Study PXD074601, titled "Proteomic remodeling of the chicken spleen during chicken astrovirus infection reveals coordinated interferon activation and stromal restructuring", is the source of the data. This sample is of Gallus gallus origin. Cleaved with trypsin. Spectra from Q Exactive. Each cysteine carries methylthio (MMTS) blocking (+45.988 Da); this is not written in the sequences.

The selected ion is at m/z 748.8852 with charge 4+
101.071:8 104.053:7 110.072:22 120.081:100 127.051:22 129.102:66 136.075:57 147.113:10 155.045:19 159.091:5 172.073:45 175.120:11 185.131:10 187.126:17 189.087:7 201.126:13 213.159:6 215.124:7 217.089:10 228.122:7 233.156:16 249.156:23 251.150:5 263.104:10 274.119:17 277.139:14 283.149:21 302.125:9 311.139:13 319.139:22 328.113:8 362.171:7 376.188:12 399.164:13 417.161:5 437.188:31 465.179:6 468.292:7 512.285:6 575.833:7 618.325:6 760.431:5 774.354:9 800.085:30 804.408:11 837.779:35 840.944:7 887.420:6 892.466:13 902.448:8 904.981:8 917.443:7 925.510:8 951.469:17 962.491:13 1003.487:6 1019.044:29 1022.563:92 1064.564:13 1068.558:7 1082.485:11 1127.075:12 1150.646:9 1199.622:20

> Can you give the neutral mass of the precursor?
Taking the proton mass 1.00728 off the m/z and then multiplying by 4 gives 2991.512 Da.

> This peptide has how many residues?
26 residues long.

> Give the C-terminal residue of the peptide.
Lysine, K.

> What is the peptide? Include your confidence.
- GNFYIFDVLDKDGNMLKPSEIQAHLK, 0.99

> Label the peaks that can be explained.
147.113 = y1 | 468.292 = y4 | 925.510 = y8 | 1022.563 = y9 | 1150.646 = y10 | 575.833 = y10^2 | 840.944 = y15^2 | 904.981 = y16^2 | 962.491 = y17^2 | 1019.044 = y18^2 | 1199.622 = y21^2 | 800.085 = y21^3 | 837.779 = y22^3 | 172.073 = b2 | 319.139 = b3 | 129.102 = y1-18 | 155.045 = b2-17 | 465.179 = b4-17 | 213.159 = internal-VL | 251.150 = internal-HL | 263.104 = internal-FD | 311.139 = internal-FY | 362.171 = internal-FDV | 376.188 = internal-IFD | 101.071 = immonium Q | 104.053 = immonium M | 110.072 = immonium H | 120.081 = immonium F | 136.075 = immonium Y

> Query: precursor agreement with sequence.
The calculated m/z equals 748.8864; accordingly, the error equals -1.6 ppm.

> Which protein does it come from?
Carnitine O-palmitoyltransferase 2, mitochondrial (CPT2, A0A8V0ZWG4), residues 243 to 268.

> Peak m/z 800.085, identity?
It is y21^3 at m/z 800.085: the last 21 residues (FDVLDKDGNMLKPSEIQAHLK), charge 3+.

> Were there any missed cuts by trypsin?
1, located after K11.